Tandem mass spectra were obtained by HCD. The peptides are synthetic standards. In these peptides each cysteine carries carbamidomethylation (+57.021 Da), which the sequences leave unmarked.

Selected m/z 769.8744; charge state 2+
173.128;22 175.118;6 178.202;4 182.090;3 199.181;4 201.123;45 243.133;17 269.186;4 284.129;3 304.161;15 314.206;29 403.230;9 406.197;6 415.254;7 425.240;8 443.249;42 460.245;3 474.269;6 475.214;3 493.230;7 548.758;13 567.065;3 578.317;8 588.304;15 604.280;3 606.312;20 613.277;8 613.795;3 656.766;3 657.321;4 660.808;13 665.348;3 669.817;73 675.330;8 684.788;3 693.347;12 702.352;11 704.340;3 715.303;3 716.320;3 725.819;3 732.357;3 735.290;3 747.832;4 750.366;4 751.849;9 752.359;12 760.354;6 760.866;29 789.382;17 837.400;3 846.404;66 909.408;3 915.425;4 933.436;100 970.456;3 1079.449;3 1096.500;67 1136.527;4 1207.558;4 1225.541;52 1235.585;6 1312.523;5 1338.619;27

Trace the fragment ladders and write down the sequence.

The neutral mass of the precursor (m/z 769.8744, 2+) is 1537.734 Da.

y ions read from the C-terminal end; the starting point is water plus a proton (19.018):
y1 175.118: +156.100 = R
y2 304.161: +129.043 = E
y3 403.230: +99.069 = V
y4 474.269: +71.039 = A
y5 588.304: +114.035 = N
y6 702.352: +114.048 = N
y7 789.382: +87.030 = S
y8 846.404: +57.022 = G
y9 933.436: +87.032 = S
y10 1096.500: +163.064 = Y
y11 1225.541: +129.041 = E
y12 1338.619: +113.078 = L/I
From the last y ion up to MH+: 200.12 = possibly L/I + S, or T + V (order not shown)

The b series goes from the N-terminus, and its starting value is a proton (1.007):
b2 201.123: +200.116 = possibly L/I + S, or T + V (order not shown)
b3 314.206: +113.083 = L/I
b4 443.249: +129.043 = E
b5 606.312: +163.063 = Y
b6 693.347: +87.035 = S
b7 750.366: +57.019 = G
b8 837.400: +87.034 = S
b? 1136.527: +299.127 = an open gap
b? 1235.585: +99.058 = V
Gap between the last b ion and the whole peptide (MH+, less water): 285.15 = possibly E + R, or V + W (order not shown)

From these steps alone: [gap 200.116]LEYSGSNNAVER. L stands for leucine or isoleucine, which have the same mass.

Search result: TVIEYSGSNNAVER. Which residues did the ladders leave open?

TV weighs 200.116, for the gap of 200.116.
Calculated mass 1537.737 Da; observed 1537.734 Da.

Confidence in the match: confident
What each peak is:
ion	m/z
y1	175.118
y2	304.161
y3	403.230
y4	474.269
y5	588.304
y6	702.352
y7	789.382
y8	846.404
y9	933.436
y10	1096.500
y10 2+	548.758
y11	1225.541
y11 2+	613.277
y12	1338.619
y12 2+	669.817
b2	201.123
b3	314.206
b4	443.249
b5	606.312
b6	693.347
b7	750.366
b8	837.400
b11	1136.527
b12	1235.585
y9-H2O	915.425
y12-H2O 2+	660.808
b4-H2O	425.240
b6-H2O	675.330
b7-H2O	732.357
a2	173.128
a4	415.254
a5	578.317
a6	665.348
precursor-H2O 2+	760.866
internal IE	243.133
internal IEY	406.197
internal IEYS	493.230